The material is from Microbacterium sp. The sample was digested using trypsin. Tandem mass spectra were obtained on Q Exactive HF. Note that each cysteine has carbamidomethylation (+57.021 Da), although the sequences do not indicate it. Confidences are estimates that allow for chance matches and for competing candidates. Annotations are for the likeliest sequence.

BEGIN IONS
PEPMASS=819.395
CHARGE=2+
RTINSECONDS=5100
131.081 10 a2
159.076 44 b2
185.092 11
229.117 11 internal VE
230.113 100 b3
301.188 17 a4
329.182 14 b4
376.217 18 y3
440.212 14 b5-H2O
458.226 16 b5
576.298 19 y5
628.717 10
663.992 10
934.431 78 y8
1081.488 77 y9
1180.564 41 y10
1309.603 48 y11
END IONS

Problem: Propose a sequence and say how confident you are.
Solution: SAAVEVFGWDEATQK
Match probability: 99%

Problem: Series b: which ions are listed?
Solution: b2, b3, b4 and b5.

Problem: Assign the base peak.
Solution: The signal at m/z 230.113 corresponds to b3, namely the first 3 residues (SAA), charge 1+.

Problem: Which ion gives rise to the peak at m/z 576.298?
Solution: What appears at m/z 576.298 is y5, namely the last 5 residues (EATQK), charge 1+.